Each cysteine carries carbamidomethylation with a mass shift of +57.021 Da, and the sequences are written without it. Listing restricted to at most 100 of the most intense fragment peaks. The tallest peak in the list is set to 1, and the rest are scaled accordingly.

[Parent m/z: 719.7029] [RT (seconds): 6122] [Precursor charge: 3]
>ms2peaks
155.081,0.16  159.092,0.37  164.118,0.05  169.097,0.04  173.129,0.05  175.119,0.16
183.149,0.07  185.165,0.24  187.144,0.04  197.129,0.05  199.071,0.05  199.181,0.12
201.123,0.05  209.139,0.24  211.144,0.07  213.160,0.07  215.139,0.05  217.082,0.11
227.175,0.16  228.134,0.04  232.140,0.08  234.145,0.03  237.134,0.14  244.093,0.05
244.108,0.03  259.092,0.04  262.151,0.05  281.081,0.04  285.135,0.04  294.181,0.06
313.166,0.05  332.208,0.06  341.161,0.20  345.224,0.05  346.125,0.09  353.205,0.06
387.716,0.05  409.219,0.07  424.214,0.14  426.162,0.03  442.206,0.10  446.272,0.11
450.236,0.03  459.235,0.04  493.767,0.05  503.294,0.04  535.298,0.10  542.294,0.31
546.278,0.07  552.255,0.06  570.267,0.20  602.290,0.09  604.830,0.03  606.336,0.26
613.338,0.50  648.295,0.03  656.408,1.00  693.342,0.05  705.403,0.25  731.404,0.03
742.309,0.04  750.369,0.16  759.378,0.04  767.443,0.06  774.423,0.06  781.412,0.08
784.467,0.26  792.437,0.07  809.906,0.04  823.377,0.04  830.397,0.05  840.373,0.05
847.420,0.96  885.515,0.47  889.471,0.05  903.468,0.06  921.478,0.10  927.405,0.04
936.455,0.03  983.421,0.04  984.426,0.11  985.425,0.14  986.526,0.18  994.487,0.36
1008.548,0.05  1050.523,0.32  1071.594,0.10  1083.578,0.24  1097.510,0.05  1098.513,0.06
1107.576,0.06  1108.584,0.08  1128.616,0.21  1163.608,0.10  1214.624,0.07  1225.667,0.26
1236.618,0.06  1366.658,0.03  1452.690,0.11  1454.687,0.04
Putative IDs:
#1 HVLGGAAVSEEIFPGFHFSR (prob. 0.99)
Calculated mass: 2156.0803 Da; Error: +3.0 ppm; Explained intensity: 36%; Backbone bonds with an ion: 15 of 19; From protein: Pyridine nucleotide-disulfide oxidoreductase domain-containing protein 2 (pyroxd2, A0A8C4GTB2); Position in protein: 66-85; Organism: Dicentrarchus labrax; Measured neutral mass: 2156.087 Da; Order not shown by the fragments: H1-V2, L3-A6
Annotation:
y1 175.119
a2 209.139
LGG internal 228.134
b2 237.134
y2 262.151
b3-H2O 332.208
SEE internal 346.125
b8(2+) 353.205
b9-H2O(2+) 387.716
y3 409.219
y7(2+) 424.214
b6 535.298
y4 546.278
b7 606.336
y5 693.342
b8 705.403
y6 750.369
b9-H2O 774.423
b9 792.437
y7-NH3 830.397
y7 847.420
b10-H2O 903.468
b10 921.478
y8 994.487
b11 1050.523
y9 1107.576
y9 13C 1108.584
b12 1163.608
y10 1236.618
y12 1452.690
Likely interfering peptide: LVPGWTQPITIGR [z=2] - b2 213.160, y2 232.140, y3 345.224, y4 446.272, y6 656.408, y7 784.467, y8 885.515, y9 1071.594, y10 1128.616, y11 1225.667

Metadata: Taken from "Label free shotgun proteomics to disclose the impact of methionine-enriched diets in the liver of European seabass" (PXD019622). Biological source: Dicentrarchus labrax. European seabass juveniles were fed plant-based diets with four dietary methionine levels (0.77%, 1%, 1.36% and 1.66% w/w; 1% is the reference diet) for 85 days in triplicate tanks. Liver proteomes of three fish per tank (nine per diet) were compared by label-free shotgun proteomics to assess the hepatic response to methionine supplementation. The sample: material: liver; time: 85 days of feeding. Protease used: trypsin. The measurements were made on Q Exactive.